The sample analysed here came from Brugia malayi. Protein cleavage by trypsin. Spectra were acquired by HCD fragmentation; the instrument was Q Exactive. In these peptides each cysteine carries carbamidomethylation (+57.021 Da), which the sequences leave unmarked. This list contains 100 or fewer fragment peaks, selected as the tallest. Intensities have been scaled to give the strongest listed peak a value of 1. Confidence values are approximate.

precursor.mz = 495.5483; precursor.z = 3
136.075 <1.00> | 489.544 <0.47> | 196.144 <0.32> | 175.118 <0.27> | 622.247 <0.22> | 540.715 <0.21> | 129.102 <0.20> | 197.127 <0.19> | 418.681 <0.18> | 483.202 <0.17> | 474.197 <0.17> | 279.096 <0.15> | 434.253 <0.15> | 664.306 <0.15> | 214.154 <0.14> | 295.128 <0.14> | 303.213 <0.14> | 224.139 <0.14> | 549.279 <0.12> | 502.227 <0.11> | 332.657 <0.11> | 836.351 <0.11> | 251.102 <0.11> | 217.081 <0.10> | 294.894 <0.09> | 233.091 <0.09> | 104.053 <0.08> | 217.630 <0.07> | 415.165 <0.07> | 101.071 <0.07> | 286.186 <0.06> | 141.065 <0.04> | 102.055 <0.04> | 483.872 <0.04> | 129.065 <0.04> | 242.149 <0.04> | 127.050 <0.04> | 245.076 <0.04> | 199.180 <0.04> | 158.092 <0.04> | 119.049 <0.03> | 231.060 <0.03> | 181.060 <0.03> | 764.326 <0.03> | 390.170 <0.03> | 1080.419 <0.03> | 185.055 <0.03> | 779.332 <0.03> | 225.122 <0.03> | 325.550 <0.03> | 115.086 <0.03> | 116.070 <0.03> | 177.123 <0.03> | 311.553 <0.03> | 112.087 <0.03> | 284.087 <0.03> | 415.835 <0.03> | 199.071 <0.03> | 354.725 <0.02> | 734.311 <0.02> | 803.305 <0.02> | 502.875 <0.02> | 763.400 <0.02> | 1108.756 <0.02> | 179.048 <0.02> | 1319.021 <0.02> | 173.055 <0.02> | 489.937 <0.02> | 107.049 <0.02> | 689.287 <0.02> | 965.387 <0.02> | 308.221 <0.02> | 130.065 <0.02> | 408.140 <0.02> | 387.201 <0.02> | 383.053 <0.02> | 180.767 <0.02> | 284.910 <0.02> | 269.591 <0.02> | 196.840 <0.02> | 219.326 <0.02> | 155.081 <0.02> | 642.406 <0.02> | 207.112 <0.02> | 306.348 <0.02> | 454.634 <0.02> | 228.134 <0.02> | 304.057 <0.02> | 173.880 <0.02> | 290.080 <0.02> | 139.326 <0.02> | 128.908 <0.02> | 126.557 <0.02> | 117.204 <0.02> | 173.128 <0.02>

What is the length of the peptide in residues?
Length: 12 residues.

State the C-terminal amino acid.
That is arginine (R).

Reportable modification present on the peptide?
No modifications to list.

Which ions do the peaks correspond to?
y1 175.118
y2 303.213
y3 434.253
y3++ 217.630
y4 549.279
y5 664.306
y5++ 332.657
y6 779.332
y6++ 390.170
y7 836.351
y7++ 418.681
y8++ 483.202
y9 1080.419
y9++ 540.715
y10++ 622.247
y10+++ 415.165
b2 242.149
y1-NH3 158.092
y2-NH3 286.186
y8-H2O++ 474.197
b2-H2O 224.139
b2-NH3 225.122
b3-H2O 387.201
b4-H2O 502.227
a1 101.071
a2 214.154
prec-H2O+++ 489.544
GD internal 173.055
DE-CO internal 217.081
DD internal 231.060
DE internal 245.076
YD-CO internal 251.102
YD internal 279.096
YDE internal 408.140
Imm-E 102.055
Imm-M 104.053
Imm-R-NH3 112.087
Imm-Y 136.075

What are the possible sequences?
QLYDEGDDDMKR
Confidence: confident